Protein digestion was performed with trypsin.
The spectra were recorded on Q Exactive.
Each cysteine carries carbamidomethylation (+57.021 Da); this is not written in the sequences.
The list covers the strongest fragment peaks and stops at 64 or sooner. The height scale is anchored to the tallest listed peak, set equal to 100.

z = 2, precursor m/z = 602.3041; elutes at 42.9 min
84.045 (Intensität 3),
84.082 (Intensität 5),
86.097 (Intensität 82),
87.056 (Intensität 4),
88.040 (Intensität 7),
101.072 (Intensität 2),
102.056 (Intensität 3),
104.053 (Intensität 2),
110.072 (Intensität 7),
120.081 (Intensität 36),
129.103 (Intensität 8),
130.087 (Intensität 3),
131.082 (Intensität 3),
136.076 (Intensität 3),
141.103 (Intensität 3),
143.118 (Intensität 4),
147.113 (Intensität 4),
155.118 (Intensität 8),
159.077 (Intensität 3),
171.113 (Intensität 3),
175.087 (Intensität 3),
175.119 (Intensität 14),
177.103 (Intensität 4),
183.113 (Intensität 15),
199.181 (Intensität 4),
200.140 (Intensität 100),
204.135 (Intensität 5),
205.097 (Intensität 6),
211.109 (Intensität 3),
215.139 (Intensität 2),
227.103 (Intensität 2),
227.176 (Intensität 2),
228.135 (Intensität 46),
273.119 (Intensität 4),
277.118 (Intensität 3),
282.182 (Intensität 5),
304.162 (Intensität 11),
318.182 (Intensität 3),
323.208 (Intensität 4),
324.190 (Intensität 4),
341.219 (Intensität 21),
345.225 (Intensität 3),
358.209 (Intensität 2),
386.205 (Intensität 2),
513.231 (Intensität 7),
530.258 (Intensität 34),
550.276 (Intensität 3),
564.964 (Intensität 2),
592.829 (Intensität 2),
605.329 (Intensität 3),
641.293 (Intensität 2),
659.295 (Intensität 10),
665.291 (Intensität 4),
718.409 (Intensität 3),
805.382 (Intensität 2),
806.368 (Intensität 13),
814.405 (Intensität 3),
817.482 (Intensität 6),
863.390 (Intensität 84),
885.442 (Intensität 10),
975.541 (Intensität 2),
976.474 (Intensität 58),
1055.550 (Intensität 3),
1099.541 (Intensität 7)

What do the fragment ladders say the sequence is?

For the precursor at m/z 602.3041 in charge state 2+, the neutral mass is 1202.594 Da.

Take water plus a proton (19.018) as the start and read the y series from the C-terminus:
y1 175.119: +156.101 = R
y2 304.162: +129.043 = E
y4 530.258: +226.096 = a gap that could be E + P
y5 659.295: +129.037 = E
y6 806.368: +147.073 = F
y7 863.390: +57.022 = G
y8 976.474: +113.084 = L/I
Gap between the last y ion and the whole peptide (MH+): 227.13 = a gap that could be A + R, or L/I + N, or Q + V

b series read N-terminus first; origin at a proton (1.007):
b2 228.135: +227.128 = a gap that could be A + R, or L/I + N, or Q + V
b3 341.219: +113.084 = L/I

The steps fix [227.128 Da]LGFE[226.096 Da]ER, where a mass stands for residues that they leave open. Any L could be I.

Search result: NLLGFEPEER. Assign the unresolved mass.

227.128 = NL (calculated 227.127)
226.096 = PE (calculated 226.095)
Total: 1202.593 Da calculated, 1202.594 Da from the precursor.

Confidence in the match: 99%
What each peak is: 175.119 y1+; 304.162 y2+; 530.258 y4+; 659.295 y5+; 806.368 y6+; 863.390 y7+; 976.474 y8+; 228.135 b2+; 341.219 b3+; 513.231 y4-NH3+; 641.293 y5-H2O+; 211.109 b2-NH3+; 323.208 b3-H2O+; 324.190 b3-NH3+; 87.056 a1+; 200.140 a2+; 143.118 LG-CO internal; 171.113 LG internal; 177.103 GF-CO internal; 199.181 LL-CO internal; 205.097 GF internal; 227.103 EP internal; 227.176 LL internal; 277.118 FE internal; 318.182 LGF internal; 84.045 Imm-E-H2O; 86.097 Imm-L/I; 102.056 Imm-E; 120.081 Imm-F